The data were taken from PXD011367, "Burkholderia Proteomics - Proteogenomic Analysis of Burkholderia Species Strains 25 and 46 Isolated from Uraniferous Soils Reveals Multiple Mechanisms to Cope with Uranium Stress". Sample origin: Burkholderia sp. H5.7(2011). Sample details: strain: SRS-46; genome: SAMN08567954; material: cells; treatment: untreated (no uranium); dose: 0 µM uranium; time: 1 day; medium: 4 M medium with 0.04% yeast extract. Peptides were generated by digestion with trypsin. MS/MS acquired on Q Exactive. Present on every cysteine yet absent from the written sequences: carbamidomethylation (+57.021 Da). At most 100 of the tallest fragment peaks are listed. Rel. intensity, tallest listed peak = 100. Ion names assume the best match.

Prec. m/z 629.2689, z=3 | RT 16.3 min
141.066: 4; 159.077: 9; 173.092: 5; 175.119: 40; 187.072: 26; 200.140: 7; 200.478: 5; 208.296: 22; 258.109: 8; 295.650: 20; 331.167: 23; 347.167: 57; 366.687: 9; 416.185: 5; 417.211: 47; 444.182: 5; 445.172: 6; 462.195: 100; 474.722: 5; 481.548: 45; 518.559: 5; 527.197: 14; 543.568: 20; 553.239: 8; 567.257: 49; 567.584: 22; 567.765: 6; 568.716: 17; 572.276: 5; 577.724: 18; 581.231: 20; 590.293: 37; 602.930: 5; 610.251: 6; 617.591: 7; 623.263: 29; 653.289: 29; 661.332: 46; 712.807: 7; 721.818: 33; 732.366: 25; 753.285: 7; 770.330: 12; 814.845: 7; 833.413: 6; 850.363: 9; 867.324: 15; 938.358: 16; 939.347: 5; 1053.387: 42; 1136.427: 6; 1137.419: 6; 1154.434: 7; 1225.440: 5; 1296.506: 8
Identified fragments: 175.119 y(1) | 347.167 y(3) | 462.195 y(4) | 590.293 y(5) | 295.650 y(5)^2+ | 661.332 y(6) | 331.167 y(6)^2+ | 732.366 y(7) | 366.687 y(7)^2+ | 833.413 y(8) | 417.211 y(8)^2+ | 474.722 y(9)^2+ | 567.257 y(12)^2+ | 653.289 y(14)^2+ | 721.818 y(15)^2+ | 814.845 y(17)^2+ | 543.568 y(17)^3+ | 850.363 y(18)^2+ | 187.072 b(2) | 258.109 b(3) | 581.231 b(6) | 753.285 b(8) | 867.324 b(10) | 938.358 b(11) | 1053.387 b(12) | 527.197 b(12)^2+ | 1154.434 b(13) | 577.724 b(13)^2+ | 1296.506 b(15) | 712.807 b(16)^2+ | 770.330 b(17)^2+ | 444.182 y(4)-H2O | 445.172 y(4)-NH3 | 572.276 y(5)-H2O | 1136.427 b(13)-H2O | 568.716 b(13)-H2O^2+ | 159.077 a(2) | 553.239 a(6) | 623.263 precursor-H2O^3+ | 173.092 int(TA) | 200.140 int(AK)
Best match: GEAGEHGDGGADTAAKN(deam)GDR
Confidence: very high
PTMs: deamidation on N17
Formula: C72H112N26O34
Monoisotopic mass: 1884.7834 Da
Share of listed intensity explained: 85%
Bond coverage: 14 of 19
Order not shown by the fragments: G1-E2, G4-E5, G7-D8, G18-D19